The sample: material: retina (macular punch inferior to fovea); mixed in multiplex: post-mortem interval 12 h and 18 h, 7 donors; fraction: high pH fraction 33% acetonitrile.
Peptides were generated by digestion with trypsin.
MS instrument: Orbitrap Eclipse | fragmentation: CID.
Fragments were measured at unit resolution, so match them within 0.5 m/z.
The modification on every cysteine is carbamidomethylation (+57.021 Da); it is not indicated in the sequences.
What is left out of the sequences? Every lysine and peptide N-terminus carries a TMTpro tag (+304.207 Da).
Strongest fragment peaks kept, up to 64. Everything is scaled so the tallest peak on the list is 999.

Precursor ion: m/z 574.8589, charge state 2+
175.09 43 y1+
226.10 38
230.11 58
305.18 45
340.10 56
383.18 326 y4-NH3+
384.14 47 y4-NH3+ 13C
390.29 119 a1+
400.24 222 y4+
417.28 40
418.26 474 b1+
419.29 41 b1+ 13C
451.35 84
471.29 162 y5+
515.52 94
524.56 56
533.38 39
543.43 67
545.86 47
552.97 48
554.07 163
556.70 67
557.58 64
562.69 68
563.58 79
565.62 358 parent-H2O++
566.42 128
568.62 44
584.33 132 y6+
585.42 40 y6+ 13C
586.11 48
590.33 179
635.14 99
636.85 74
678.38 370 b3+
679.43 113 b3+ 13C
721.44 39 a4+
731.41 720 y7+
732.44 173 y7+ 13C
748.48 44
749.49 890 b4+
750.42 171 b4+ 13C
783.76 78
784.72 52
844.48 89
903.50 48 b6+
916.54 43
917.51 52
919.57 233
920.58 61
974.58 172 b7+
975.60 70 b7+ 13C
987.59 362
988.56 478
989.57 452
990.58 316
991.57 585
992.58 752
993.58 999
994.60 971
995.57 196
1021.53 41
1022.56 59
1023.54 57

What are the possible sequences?
LFLAPGAR - very strong, 99%

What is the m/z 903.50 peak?
The annotation at m/z 903.50 is b6+, which stands for the first 6 residues (LFLAPG), charge 1+.

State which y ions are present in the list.
y1, y4, y5, y6 and y7.

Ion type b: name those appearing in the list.
b1, b3, b4, b6 and b7.